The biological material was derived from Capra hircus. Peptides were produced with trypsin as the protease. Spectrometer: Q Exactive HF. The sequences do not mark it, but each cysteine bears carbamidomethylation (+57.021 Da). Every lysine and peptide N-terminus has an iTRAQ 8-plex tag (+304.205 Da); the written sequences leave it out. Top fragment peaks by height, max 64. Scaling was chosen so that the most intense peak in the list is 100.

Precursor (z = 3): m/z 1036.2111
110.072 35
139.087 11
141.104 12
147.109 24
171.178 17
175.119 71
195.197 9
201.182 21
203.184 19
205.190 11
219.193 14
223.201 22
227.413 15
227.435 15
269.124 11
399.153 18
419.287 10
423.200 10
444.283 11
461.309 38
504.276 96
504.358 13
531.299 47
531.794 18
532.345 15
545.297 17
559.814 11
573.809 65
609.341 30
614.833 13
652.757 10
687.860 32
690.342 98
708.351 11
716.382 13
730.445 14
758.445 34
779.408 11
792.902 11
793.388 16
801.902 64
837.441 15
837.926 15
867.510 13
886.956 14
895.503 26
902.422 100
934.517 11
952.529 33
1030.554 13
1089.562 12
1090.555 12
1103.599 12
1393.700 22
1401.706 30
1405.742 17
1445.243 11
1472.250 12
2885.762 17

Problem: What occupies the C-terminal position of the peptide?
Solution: It is arginine (R).

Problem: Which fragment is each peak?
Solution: 902.422 = y8 | 690.342 = y6 | 504.276 = y4 | 175.119 = y1 | 573.809 = b8^2 | 801.902 = b13^2 | 461.309 = b1 | 110.072 = imm H | 758.445 = b4 | 952.529 = b6 | 687.860 = b10^2 | 895.503 = b5 | 1393.700 = b22-NH3^2 | 399.153 = int PDAD | 1405.742 = y10 | 545.297 = b7^2 | 793.388 = b13-NH3^2 | 532.345 = b2 | 886.956 = b15^2 | 730.445 = a4 | 504.358 = a2 | 867.510 = a5 | 1030.554 = prec-NH3^3 | 716.382 = b11^2 | 614.833 = b9-NH3^2 | 934.517 = b6-H2O | 792.902 = b13-H2O^2 | 423.200 = int HGVE

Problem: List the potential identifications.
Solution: RAPEHGHGVEGGNVAKPDADVTER - 99%

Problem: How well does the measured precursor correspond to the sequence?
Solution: Taking 1036.2128 as the calculated m/z, the error equals -1.6 ppm.

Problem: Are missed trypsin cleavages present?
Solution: 1 left uncut: after R1.